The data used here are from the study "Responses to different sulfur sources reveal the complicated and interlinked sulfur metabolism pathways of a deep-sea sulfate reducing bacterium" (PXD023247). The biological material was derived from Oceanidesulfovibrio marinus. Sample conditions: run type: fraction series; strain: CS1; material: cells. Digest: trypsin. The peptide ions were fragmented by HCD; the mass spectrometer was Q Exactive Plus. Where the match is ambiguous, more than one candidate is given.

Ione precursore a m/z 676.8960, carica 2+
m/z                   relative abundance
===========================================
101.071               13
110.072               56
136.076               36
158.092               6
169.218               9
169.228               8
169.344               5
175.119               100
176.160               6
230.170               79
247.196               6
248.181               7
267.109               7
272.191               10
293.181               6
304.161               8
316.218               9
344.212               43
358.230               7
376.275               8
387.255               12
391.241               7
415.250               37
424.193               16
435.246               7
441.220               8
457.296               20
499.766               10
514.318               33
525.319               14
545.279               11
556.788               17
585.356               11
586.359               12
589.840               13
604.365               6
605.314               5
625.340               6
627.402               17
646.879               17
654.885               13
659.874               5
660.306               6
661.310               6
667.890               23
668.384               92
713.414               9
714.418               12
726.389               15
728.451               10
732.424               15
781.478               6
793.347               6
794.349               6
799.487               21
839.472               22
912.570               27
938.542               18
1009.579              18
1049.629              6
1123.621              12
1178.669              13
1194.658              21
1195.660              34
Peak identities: immonium H at 110.072, y1-NH3 at 158.092, y1 at 175.119, tag ion at 230.170, int(HE) at 267.109, y2 at 304.161, a1 at 316.218, b1 at 344.212, a2 at 387.255, b2 at 415.250, y3-NH3 at 424.193, y3 at 441.220, b3 at 514.318, b8++ at 525.319, b9++ at 589.840, y5 at 625.340, b4 at 627.402, prec-H2O++ at 667.890, prec-NH3++ at 668.384, y6 at 726.389, b5 at 728.451, b6-H2O at 781.478, b6 at 799.487, y7 at 839.472, b7 at 912.570, y8 at 938.542, y9 at 1009.579, b8 at 1049.629, b9 at 1178.669
Putative IDs: {"[TMT6plex]-NAVLTALHER": "99%"}
Chemical formula: C56[13C]4H102N17[15N]O17
Monoisotopic mass: 1351.7775 Da
Error: -0.0 ppm
Intensity explained: 65%
Bond coverage: 9 of 9
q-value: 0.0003